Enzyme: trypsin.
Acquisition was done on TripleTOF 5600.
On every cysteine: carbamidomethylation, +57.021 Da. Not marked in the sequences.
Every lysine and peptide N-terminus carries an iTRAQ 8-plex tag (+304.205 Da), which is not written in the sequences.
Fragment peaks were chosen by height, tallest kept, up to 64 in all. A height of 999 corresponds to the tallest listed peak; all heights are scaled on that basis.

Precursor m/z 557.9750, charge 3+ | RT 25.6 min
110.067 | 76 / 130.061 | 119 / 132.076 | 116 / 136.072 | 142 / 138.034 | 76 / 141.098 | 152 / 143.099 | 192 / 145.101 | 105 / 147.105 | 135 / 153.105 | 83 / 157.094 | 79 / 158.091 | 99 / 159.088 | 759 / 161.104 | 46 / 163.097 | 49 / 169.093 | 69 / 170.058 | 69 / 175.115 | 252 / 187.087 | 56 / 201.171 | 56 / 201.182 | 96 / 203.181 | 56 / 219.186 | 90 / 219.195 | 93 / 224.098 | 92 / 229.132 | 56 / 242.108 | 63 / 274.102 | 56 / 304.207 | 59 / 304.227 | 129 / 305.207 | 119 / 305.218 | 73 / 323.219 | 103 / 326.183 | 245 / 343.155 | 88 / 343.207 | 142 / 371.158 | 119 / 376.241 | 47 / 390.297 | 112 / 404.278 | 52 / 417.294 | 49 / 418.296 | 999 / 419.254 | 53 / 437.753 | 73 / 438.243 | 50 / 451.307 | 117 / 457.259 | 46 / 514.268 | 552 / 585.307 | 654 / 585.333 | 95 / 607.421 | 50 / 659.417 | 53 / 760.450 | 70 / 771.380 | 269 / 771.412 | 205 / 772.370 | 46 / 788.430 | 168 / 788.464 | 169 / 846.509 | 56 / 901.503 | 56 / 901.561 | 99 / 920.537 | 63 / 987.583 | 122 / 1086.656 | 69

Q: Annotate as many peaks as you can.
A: 175.115 = y1 +R | 343.207 = y3 +PA | 457.259 = y4 +N | 229.132 = y4^2+ | 514.268 = y5 +G | 585.307 = y6 +A | 771.380 = y7 +W | 418.296 = b1 +I | 788.430 = b5 | 158.091 = y1-17 | 326.183 = y3-17 | 390.297 = a1 | 760.450 = a5 | 274.102 = internal SGE | 159.088 = imm. W

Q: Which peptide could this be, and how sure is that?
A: IPSGELWAGNPAR - almost certain, 99%

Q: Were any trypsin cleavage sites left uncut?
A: No site was missed.

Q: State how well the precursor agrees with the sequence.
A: Calculated m/z 557.9755 implies an error of -0.9 ppm.

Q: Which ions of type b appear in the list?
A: b1 and b5.